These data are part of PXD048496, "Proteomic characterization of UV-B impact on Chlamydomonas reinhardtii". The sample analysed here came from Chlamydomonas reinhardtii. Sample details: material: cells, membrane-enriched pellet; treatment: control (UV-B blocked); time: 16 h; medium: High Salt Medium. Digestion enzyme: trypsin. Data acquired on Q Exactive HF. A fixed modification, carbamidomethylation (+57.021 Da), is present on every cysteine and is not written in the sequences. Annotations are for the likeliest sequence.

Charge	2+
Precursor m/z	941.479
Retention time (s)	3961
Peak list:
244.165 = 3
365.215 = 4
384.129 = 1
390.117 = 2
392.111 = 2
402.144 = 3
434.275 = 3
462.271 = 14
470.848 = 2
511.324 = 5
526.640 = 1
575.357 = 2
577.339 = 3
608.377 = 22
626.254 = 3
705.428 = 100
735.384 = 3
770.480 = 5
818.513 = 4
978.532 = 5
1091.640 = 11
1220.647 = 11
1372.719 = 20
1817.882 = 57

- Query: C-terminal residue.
  Lysine, written K.

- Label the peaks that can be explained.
  y2 +PK 244.165, y5 +PGL 511.324, y6 +P 608.377, y7 +P 705.428, y8 +I 818.513, b4-H2O 402.144, PPGL internal 365.215, PPPGL internal 462.271

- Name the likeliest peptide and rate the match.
  * GCTTLEELCIPPPGLPK (99%)

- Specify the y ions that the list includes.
  y2, y5, y6, y7 and y8.

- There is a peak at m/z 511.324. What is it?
  The signal at m/z 511.324 corresponds to y5, namely the last 5 residues (PGLPK), charge 1+.